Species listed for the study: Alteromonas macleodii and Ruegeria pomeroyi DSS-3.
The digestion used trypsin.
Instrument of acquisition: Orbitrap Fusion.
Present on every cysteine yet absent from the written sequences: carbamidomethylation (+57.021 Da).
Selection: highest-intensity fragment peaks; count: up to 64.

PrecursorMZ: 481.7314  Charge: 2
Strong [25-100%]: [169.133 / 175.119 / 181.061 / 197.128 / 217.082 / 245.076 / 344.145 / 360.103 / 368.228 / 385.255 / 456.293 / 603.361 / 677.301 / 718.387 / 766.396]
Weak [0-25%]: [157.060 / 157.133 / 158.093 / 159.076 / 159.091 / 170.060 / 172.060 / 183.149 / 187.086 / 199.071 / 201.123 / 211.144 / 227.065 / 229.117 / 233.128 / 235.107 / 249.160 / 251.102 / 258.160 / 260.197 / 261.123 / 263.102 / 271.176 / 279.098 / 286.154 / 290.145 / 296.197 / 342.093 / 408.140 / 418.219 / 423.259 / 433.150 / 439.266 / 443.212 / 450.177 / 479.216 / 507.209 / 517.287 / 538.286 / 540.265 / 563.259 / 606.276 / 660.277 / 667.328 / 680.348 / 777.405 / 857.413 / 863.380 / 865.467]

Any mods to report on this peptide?
Negative.

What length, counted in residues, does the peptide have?
Peptide length = 8 residues.

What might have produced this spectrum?
DEDFAPLR
Estimated confidence: very high, 99%

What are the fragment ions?
y1 +R = 175.12, y3 +PL = 385.26, y4 +A = 456.29, y5 +F = 603.36, y6 +D = 718.39, b2 +DE = 245.08, b3 +D = 360.10, y1-NH3 = 158.09, y2-NH3 = 271.18, y3-NH3 = 368.23, y4-NH3 = 439.27, b2-H2O = 227.07, b3-H2O = 342.09, a2 = 217.08, internal-PL-CO = 183.15, internal-PL = 211.14, internal-DF-CO = 235.11, internal-DF = 263.10

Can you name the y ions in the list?
y1, y3, y4, y5 and y6.

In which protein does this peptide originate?
Pseudouridine synthase (SPO2984, Q5LP66, Ruegeria pomeroyi), residues 150 to 157.

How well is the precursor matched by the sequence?
-2.3 ppm, based on a calculated m/z of 481.7325.